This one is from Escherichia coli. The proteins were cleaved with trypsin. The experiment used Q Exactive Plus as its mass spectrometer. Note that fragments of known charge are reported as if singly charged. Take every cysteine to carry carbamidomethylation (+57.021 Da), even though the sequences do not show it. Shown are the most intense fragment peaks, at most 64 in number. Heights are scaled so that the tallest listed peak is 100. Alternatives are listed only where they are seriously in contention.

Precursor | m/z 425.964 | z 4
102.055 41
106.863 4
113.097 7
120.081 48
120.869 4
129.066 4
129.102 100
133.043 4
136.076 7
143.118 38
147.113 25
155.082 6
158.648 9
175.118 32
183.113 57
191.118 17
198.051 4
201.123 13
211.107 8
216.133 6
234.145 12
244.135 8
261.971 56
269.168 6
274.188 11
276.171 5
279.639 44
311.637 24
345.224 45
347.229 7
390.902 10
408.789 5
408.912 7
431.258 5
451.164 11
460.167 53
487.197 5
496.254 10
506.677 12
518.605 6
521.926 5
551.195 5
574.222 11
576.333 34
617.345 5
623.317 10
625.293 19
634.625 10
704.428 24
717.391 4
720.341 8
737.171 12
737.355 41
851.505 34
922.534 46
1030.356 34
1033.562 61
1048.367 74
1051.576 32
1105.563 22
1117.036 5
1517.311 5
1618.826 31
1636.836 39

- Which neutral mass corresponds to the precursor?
  Applying (m/z − 1.00728) × 4 yields 1699.827 Da.

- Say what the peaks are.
  147.11 → y1 +K
234.15 → y2 +S
347.23 → y3 +I
576.33 → y5 +TQ
704.43 → y6 +K
851.51 → y7 +F
922.53 → y8 +A
1051.58 → y9 +E
518.61 → y13 3+
551.20 → b4
129.10 → y1-H2O
216.13 → y2-H2O
1033.56 → y9-H2O
487.20 → b4-CH4SO
102.06 → Imm-E
120.08 → Imm-F
133.04 → Imm-C(cam)

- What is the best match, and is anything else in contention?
  * M[+15.9949]DKCVEAFKTQISK - 99%

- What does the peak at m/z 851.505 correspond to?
  m/z 851.505 is labelled y7, which refers to the last 7 residues (FKTQISK), charge 1+.